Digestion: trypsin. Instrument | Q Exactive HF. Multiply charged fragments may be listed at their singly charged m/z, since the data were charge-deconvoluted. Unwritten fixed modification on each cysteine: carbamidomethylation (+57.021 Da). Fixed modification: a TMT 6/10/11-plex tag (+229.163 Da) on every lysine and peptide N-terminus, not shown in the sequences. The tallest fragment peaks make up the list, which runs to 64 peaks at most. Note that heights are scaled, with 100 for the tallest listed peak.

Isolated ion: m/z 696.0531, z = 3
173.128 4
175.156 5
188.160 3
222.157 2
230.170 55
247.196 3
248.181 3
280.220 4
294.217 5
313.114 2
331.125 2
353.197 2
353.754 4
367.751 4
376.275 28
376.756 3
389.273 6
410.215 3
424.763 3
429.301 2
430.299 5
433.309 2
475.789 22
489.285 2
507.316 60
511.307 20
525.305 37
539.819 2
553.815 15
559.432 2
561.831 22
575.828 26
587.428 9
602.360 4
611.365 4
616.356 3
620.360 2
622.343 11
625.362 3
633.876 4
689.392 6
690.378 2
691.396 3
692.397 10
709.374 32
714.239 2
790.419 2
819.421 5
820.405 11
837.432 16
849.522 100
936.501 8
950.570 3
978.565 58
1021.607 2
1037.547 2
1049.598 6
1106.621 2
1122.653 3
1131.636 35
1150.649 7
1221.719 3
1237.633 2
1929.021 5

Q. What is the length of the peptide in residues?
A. Residue count: 12.

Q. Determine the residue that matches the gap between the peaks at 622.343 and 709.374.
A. The step is 87.031; serine (S) has residue mass 87.032 and matches it.

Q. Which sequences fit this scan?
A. KFEDATVQSDMK
Confidence: strong

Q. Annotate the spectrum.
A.
507.316: y2
978.565: b4
230.170: cleaved tag
525.305: b5++
709.374: y4
376.275: y1
575.828: b6++
837.432: y5
622.343: y3
820.405: y5-NH3
587.428: b1
936.501: y6
1150.649: b6
689.392: b8++
1049.598: b5
294.217: b1++
819.421: y5-H2O
367.751: b2++
410.215: y5-H2O++
625.362: b7++
1122.653: a6
616.356: b7-H2O++
950.570: a4
559.432: a1
331.125: QSD internal
1021.607: a5
690.378: parent-NH3+++
313.114: QSD-H2O internal
790.419: b10++
1037.547: y7

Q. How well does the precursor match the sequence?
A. The error is -0.5 ppm, given a calculated m/z of 696.0534.

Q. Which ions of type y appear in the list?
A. y1, y2, y3, y4, y5, y6 and y7.

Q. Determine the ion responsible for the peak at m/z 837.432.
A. The peak at m/z 837.432 is assigned to y5, which represents the last 5 residues (QSDMK), charge 1+.